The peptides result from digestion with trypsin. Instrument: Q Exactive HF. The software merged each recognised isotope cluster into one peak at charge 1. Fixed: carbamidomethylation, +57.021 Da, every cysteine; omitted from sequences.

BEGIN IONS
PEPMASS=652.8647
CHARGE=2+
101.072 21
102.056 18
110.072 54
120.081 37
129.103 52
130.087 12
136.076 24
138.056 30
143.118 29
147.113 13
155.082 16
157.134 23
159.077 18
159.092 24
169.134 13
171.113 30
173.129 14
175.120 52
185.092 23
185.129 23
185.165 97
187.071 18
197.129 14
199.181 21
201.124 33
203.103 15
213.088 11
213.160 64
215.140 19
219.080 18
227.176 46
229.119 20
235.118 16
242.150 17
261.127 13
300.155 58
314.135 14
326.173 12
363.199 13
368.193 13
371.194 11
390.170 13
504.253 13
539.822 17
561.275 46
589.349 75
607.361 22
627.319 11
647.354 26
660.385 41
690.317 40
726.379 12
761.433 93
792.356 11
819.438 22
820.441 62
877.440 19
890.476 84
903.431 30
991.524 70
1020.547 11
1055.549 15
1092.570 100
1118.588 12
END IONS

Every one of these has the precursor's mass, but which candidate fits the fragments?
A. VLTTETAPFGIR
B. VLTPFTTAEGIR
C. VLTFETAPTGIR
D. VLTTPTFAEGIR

VLTTETAPFGIR (A).

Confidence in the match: 99%
Annotation:
mz,ion
102.06,imm E
120.08,imm F
175.12,y1
185.17,a2
213.16,b2
589.35,y5
660.39,y6
761.43,y7
890.48,y8
991.52,y9
1092.57,y10